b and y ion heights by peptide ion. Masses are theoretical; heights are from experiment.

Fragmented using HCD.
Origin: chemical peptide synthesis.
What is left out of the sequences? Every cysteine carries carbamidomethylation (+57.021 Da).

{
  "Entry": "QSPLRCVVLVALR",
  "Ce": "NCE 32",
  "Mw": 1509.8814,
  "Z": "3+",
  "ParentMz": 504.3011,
  "mz_array": [175.119, 216.098, 288.203, 359.240, 458.309, 543.334, 571.393, 599.876, 648.403, 670.461, 691.919, 940.503],
  "intensity_array": [20, 4, 4, 13, 30, 2, 49, 4, 100, 18, 11, 2],
  "ion": ["y1", "b2", "y2", "y3", "y4", "y9++", "y5", "y10++", "y11++", "y6", "y12++", "b8"]
}

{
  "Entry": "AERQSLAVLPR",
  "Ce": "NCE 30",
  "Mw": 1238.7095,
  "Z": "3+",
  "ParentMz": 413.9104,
  "mz_array": [136.589, 175.119, 193.132, 201.087, 243.127, 272.172, 286.643, 343.185, 357.188, 385.256, 484.324, 485.247, 520.322, 555.361, 572.279, 584.844, 668.445, 685.363, 756.400, 855.468],
  "intensity_array": [1, 17, 2, 2, 1, 45, 5, 2, 7, 51, 69, 5, 6, 100, 42, 4, 4, 26, 30, 7],
  "ion": ["y2++", "y1", "y3++", "b2", "b4++", "y2", "b5++", "b6++", "b3", "y3", "y4", "b4", "y9++", "y5", "b5", "y10++", "y6", "b6", "b7", "b8"]
}

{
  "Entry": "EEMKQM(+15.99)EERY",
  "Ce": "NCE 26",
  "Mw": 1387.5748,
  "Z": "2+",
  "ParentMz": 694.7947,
  "mz_array": [259.092, 338.182, 390.133, 467.225, 500.232, 518.228, 565.752, 596.267, 604.258, 630.273, 646.286, 743.303, 871.361, 922.365, 999.456, 1130.497],
  "intensity_array": [24, 12, 13, 24, 30, 6, 100, 17, 33, 21, 6, 25, 58, 12, 14, 14],
  "ion": ["b2", "y2", "b3", "y3", "y7++", "b4", "y8++", "y4", "b9++", "y9++", "b5", "y5", "y6", "b7", "y7", "y8"]
}

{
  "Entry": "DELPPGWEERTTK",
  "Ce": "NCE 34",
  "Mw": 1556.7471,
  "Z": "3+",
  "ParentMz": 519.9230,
  "mz_array": [147.113, 245.077, 248.160, 317.680, 349.208, 358.161, 382.201, 455.214, 475.241, 503.751, 505.309, 552.278, 600.804, 634.352, 657.346, 763.394, 949.474, 1006.495, 1103.548],
  "intensity_array": [8, 62, 1, 1, 1, 3, 1, 1, 2, 4, 2, 48, 100, 3, 4, 2, 1, 4, 9],
  "ion": ["y1", "b2", "y2", "y5++", "y3", "b3", "y6++", "b4", "y7++", "y8++", "y4", "y9++", "y10++", "y5", "y11++", "y6", "y7", "y8", "y9"]
}

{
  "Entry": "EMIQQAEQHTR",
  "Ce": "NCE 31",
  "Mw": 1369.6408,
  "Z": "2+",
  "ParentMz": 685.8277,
  "mz_array": [175.119, 261.090, 276.167, 371.186, 374.174, 413.226, 435.215, 499.244, 502.233, 541.284, 555.786, 621.306, 630.292, 670.327, 701.329, 741.364, 830.371, 869.422, 997.481, 1095.489, 1110.565, 1196.536],
  "intensity_array": [18, 78, 25, 1, 14, 28, 3, 17, 9, 32, 35, 21, 6, 44, 4, 93, 1, 100, 92, 3, 30, 2],
  "ion": ["y1", "b2", "y2", "y6++", "b3", "y3", "y7++", "y8++", "b4", "y4", "y9++", "y10++", "b5", "y5", "b6", "y6", "b7", "y7", "y8", "b9", "y9", "b10"]
}

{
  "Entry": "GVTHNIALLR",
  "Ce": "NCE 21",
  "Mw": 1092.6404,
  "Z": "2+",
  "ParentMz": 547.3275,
  "mz_array": [157.097, 175.119, 258.145, 288.203, 395.204, 401.287, 418.759, 460.272, 469.283, 472.324, 509.247, 585.408, 622.331, 693.368, 699.451, 806.452, 836.510, 919.536, 937.558],
  "intensity_array": [7, 11, 5, 6, 13, 6, 44, 2, 100, 14, 9, 13, 11, 4, 27, 6, 11, 8, 8],
  "ion": ["b2", "y1", "b3", "y2", "b4", "y3", "y7++", "b9++", "y8++", "y4", "b5", "y5", "b6", "b7", "y6", "b8", "y7", "b9", "y8"]
}

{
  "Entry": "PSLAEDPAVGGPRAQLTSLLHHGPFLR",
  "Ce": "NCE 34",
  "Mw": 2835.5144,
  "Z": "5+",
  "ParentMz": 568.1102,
  "mz_array": [175.119, 185.092, 288.203, 298.176, 363.706, 369.213, 432.235, 488.777, 498.256, 532.324, 588.835, 589.346, 613.283, 615.020, 634.027, 639.359, 653.034, 686.057, 695.901, 704.380, 709.736, 726.405, 742.087, 780.429, 781.373, 850.447, 863.464, 976.548],
  "intensity_array": [14, 8, 2, 8, 17, 9, 18, 4, 12, 8, 5, 42, 81, 5, 11, 6, 100, 52, 3, 3, 16, 38, 5, 3, 28, 2, 15, 3],
  "ion": ["y1", "b2", "y2", "b3", "y6++", "b4", "y7++", "y8++", "b5", "y4", "y10++", "y5", "b6", "y16+++", "y17+++", "y11++", "y18+++", "y19+++", "y12++", "b21+++", "y20+++", "y6", "y21+++", "y22+++", "b8", "b25+++", "y7", "y8"]
}

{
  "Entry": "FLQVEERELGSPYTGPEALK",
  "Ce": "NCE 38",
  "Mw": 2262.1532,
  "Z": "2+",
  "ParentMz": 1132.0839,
  "mz_array": [147.113, 260.197, 261.160, 331.234, 389.218, 460.277, 488.287, 557.329, 614.351, 693.357, 715.398, 823.923, 878.462, 888.444, 902.473, 975.515, 1002.489, 1031.516, 1058.550, 1062.547, 1119.568, 1144.600, 1201.621, 1232.652, 1288.653, 1361.695, 1548.769, 1649.817, 1706.838],
  "intensity_array": [64, 56, 33, 70, 63, 7, 10, 57, 76, 3, 46, 8, 7, 5, 27, 46, 4, 29, 3, 9, 13, 32, 29, 4, 100, 4, 26, 13, 18],
  "ion": ["y1", "y2", "b2", "y3", "b3", "y4", "b4", "y5", "y6", "b12++", "y7", "y15++", "y8", "y16++", "b7", "y9", "b18++", "b8", "y19++", "y10", "y11", "b9", "b10", "y12", "b11", "y13", "b13", "b14", "b15"]
}

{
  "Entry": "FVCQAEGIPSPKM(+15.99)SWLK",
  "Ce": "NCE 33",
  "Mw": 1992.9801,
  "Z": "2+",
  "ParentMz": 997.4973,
  "mz_array": [147.113, 247.144, 260.197, 407.175, 446.276, 533.308, 535.233, 606.270, 680.344, 735.313, 792.334, 905.491, 1089.576, 1259.682, 1388.724, 1459.761],
  "intensity_array": [8, 16, 6, 20, 5, 9, 6, 14, 7, 6, 8, 22, 100, 13, 6, 9],
  "ion": ["y1", "b2", "y2", "b3", "y3", "y4", "b4", "b5", "y5", "b6", "b7", "y7", "y9", "y11", "y12", "y13"]
}

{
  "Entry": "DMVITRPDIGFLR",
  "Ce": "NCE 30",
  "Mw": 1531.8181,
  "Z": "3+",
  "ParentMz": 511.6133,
  "mz_array": [175.119, 247.075, 288.203, 346.143, 487.283, 492.293, 537.806, 594.348, 605.377, 643.883, 709.403, 817.457],
  "intensity_array": [5, 29, 1, 7, 3, 2, 35, 98, 10, 100, 1, 8],
  "ion": ["y1", "b2", "y2", "b3", "y8++", "y4", "y9++", "y10++", "y5", "y11++", "y12++", "y7"]
}

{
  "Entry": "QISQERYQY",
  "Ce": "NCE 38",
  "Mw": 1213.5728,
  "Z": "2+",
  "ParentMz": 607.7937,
  "mz_array": [182.081, 242.150, 310.140, 329.182, 453.227, 517.257, 629.304, 758.347, 886.405, 905.448, 973.437, 1033.506, 1086.521],
  "intensity_array": [11, 5, 3, 3, 1, 5, 15, 17, 14, 4, 100, 1, 7],
  "ion": ["y1", "b2", "y2", "b3", "b7++", "b8++", "y4", "y5", "y6", "b7", "y7", "b8", "y8"]
}

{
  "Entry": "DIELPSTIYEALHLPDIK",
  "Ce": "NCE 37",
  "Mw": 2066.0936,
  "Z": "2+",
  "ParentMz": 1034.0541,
  "mz_array": [147.113, 229.118, 260.197, 358.161, 375.224, 472.277, 585.361, 722.420, 906.541, 1198.647, 1412.778, 1596.863],
  "intensity_array": [12, 100, 31, 64, 4, 40, 12, 14, 5, 14, 4, 14],
  "ion": ["y1", "b2", "y2", "b3", "y3", "y4", "y5", "y6", "y8", "y10", "y12", "y14"]
}

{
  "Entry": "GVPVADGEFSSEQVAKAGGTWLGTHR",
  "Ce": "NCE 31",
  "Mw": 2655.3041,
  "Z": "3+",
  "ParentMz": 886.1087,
  "mz_array": [157.097, 175.119, 254.150, 312.178, 353.218, 413.226, 424.255, 464.243, 470.247, 528.273, 583.331, 592.320, 627.839, 677.373, 725.346, 741.402, 769.410, 805.924, 849.440, 870.458, 892.956, 927.480, 966.490, 984.501, 1031.011, 1055.538, 1059.522, 1117.035, 1152.554, 1183.633, 1202.088, 1250.614, 1254.670, 1353.739, 1481.797],
  "intensity_array": [6, 14, 14, 3, 4, 2, 6, 1, 10, 2, 10, 10, 8, 3, 2, 5, 8, 4, 10, 3, 23, 7, 31, 34, 9, 33, 44, 45, 100, 12, 18, 20, 17, 5, 3],
  "ion": ["b2", "y1", "b3", "y2", "b4", "y3", "b5", "y8++", "y4", "y10++", "y5", "y11++", "y12++", "y13++", "b8", "y14++", "y6", "y15++", "y16++", "y7", "y17++", "y8", "y18++", "y9", "y19++", "y10", "y20++", "y21++", "y22++", "y11", "y23++", "y24++", "y12", "y13", "y14"]
}

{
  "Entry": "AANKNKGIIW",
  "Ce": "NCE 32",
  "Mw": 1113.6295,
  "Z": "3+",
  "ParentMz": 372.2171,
  "mz_array": [143.081, 205.097, 257.124, 318.181, 342.693, 399.235, 499.262, 684.379, 797.463],
  "intensity_array": [56, 100, 10, 10, 10, 9, 17, 29, 21],
  "ion": ["b2", "y1", "b3", "y2", "b7++", "b8++", "b5", "b7", "b8"]
}